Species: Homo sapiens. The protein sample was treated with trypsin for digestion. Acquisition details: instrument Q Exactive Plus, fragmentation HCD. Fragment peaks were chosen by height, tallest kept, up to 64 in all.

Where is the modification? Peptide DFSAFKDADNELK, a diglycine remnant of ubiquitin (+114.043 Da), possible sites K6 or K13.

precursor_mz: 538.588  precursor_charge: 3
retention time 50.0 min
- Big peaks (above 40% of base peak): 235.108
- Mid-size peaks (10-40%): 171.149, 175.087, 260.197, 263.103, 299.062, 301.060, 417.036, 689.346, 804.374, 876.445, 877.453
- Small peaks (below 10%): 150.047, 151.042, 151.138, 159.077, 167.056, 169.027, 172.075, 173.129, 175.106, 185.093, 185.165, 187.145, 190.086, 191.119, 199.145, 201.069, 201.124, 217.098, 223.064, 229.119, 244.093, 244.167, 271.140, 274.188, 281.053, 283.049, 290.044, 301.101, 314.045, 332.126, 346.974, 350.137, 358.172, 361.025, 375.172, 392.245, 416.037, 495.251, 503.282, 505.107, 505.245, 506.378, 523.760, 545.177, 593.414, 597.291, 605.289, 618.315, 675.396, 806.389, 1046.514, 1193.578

y2+ at 260.197, y6+ at 689.346 and y7+ at 804.374 can be matched with the modification on K6, but not with it on K13. So it is K6: DFSAFK[GG]DADNELK.

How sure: 0.99
Assignments:
  159.077 int(SA)
  235.108 a2+
  244.093 int(NE)
  260.197 y2+
  263.103 b2+
  332.126 b3-H2O+
  350.137 b3+
  358.172 int(K[GG]D)
  503.282 y4+
  505.245 int(FK[GG]D)
  523.760 y8++
  597.291 y9++
  618.315 y5+
  689.346 y6+
  804.374 y7+
  1046.514 y8+
  1193.578 y9+